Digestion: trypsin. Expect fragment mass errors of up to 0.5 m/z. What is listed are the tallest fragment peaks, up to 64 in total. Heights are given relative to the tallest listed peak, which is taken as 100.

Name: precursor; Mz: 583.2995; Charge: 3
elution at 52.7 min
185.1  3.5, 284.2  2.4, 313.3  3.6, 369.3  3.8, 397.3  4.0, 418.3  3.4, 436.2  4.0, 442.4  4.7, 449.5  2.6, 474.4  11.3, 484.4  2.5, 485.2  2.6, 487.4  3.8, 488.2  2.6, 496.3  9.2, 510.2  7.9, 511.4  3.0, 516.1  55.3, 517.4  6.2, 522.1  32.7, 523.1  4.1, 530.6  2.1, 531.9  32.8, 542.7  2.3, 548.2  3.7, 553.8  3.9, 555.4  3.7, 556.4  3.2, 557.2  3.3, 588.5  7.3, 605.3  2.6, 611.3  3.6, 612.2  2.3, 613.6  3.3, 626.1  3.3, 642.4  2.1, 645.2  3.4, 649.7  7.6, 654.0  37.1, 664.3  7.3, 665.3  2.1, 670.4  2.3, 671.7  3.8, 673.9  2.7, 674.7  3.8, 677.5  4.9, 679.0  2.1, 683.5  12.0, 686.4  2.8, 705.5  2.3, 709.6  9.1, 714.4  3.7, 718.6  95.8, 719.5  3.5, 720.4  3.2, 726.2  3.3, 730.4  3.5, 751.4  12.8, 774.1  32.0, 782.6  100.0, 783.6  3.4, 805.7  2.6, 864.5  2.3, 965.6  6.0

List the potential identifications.
- ALQEMLANTVEKSEGK - very strong, 99%

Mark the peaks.
b2 at 185.1; b3 at 313.3; b4 at 442.4; y9++ at 496.3; y14+++ at 522.1; y10++ at 531.9; y5 at 548.2; y11++ at 588.5; y12++ at 654.0; b6 at 686.4; y13-H2O++ at 709.6; y13++ at 718.6; y14++ at 782.6

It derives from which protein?
Ryanodine receptor 2 (Ryr2, B0LPN4, Rattus norvegicus), residues 77 to 92 (shared; other genes: 1).

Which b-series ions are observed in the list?
b2, b3, b4 and b6.

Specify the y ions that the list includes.
y5, y9, y10, y11, y12, y13 and y14.